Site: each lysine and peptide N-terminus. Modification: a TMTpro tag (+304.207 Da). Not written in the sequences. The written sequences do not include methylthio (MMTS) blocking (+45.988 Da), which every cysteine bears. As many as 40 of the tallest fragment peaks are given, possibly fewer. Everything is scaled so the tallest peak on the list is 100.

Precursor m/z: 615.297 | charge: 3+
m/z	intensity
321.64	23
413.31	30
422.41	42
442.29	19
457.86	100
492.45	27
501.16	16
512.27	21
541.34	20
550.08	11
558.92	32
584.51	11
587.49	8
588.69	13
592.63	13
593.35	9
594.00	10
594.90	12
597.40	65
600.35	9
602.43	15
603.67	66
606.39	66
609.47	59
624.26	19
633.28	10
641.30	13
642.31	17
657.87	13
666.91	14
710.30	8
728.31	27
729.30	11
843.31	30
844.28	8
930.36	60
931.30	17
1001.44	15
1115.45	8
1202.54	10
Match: HVTSNASDSESSYR
Reliability: 99%
Modifications: only the fixed ones
Chemical formula: C69[13C]7H119N21[15N]2O30
Intensity explained: 69%
Source protein: Disks large homolog 1 (DLG1, Q12959)
Species: Homo sapiens
Ions assigned:
457.86,b6++
930.36,y8+
609.47,precursor-H2O+++
422.41,y7++ or b5++
558.92,b8++
843.31,y7+
413.31,y7-H2O++ or b5-H2O++
492.45,b7-H2O++ or y9-H2O++
728.31,y6+
321.64,b3++ or y5++
512.27,y4+
541.34,b2+
624.26,y5-NH3+
442.29,b1+
931.30,y8+ 13C
642.31,b3+
501.16,y9++ or b7++
1001.44,y9+
602.43,b9++
666.91,b10++
657.87,b10-H2O++
641.30,y5+
729.30,y6+ 13C
1202.54,y11+
1115.45,y10+
844.28,y7+ 13C
710.30,b11++ or y6-H2O+

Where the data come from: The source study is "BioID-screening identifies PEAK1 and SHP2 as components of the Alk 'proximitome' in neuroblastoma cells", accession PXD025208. Sample source (organism): Homo sapiens. Sample conditions: strain: neuroblastoma cell line expressing inducible ALK-BirA*; material: cells; extract: streptavidin pull-down of biotinylated proteins. The proteins underwent trypsin digestion. These are CID spectra acquired on Orbitrap Fusion Lumos. The fragment scans are low resolution (about ±0.5 m/z).